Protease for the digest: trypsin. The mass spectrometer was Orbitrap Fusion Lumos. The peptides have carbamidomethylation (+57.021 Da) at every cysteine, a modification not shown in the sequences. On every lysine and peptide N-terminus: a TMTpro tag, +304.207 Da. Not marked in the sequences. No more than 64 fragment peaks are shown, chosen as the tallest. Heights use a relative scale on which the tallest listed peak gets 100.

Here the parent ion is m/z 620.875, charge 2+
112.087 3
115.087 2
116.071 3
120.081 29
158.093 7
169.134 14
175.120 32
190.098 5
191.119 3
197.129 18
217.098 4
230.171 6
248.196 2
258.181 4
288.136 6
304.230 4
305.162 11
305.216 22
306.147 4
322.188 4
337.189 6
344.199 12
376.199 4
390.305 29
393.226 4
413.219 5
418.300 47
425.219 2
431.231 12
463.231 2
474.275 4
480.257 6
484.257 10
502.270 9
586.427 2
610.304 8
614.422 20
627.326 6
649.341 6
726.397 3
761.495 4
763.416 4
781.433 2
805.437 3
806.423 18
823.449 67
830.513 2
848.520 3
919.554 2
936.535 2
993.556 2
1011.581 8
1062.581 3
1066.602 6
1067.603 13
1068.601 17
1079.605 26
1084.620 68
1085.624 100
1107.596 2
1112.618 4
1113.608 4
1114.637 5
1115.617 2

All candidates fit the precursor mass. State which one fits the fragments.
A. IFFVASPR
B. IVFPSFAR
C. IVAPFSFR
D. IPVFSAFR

D - IPVFSAFR. Matches among the b and y ions: 3 for A, 7 for B, 5 for C and 12 for D.

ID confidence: very strong, 99%
Peak annotations: Imm-R-NH3 at 112.087; Imm-F at 120.081; y1-NH3 at 158.093; PV-CO internal at 169.134; y1 at 175.120; PV internal at 197.129; FSA-H2O internal at 288.136; y2-NH3 at 305.162; intact tag at 305.216; FSA internal at 306.147; y2 at 322.188; PVF internal at 344.199; y3-NH3 at 376.199; a1 at 390.305; y3 at 393.226; b1 at 418.300; PVFS internal at 431.231; y4-NH3 at 463.231; y4 at 480.257; PVFSA internal at 502.270; a3 at 586.427; y5-NH3 at 610.304; b3 at 614.422; y5 at 627.326; PVFSAF internal at 649.341; y6 at 726.397; b4 at 761.495; y7-H2O at 805.437; y7-NH3 at 806.423; y7 at 823.449; b5-H2O at 830.513; b5 at 848.520; b6 at 919.554